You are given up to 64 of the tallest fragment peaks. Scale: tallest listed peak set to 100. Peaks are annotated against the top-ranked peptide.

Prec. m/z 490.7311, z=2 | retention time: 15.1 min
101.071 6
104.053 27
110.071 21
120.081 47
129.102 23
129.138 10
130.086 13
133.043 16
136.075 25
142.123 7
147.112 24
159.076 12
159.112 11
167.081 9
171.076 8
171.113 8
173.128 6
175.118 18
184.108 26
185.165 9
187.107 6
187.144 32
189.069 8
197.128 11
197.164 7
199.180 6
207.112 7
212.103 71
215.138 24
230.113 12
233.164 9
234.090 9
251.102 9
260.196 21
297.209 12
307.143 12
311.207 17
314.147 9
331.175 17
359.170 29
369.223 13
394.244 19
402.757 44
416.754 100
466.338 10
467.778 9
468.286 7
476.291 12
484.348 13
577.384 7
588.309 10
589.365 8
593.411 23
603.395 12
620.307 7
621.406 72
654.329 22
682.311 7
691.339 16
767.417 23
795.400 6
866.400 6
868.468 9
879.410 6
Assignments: 104.053 imm M | 147.112 y1+ | 129.102 y1-H2O+ | 133.043 imm C(cam) | 691.339 y6+ | 130.086 y1-NH3+ | 159.076 b2+ | 307.143 y2+ | 620.307 y5+ | 879.410 y8+
Likeliest peptide: TGMAEALC[Carbamidomethyl]K (confidence 0.90)
Mods: carbamidomethylation on C8
Elemental formula: C39H69N11O14S2
Precursor mass error: +1.0 ppm
Intensity explained: 14%
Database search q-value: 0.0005
Neutral mass: 979.448 Da

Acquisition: organism=Arabidopsis thaliana. Recorded for this sample: material: anthers; time: flower stage 12-15; genotype: wild type; extract: anti-FLAG immunoprecipitation. Protein cleavage by trypsin. Tandem mass spectra were obtained on LTQ by means of HCD fragmentation.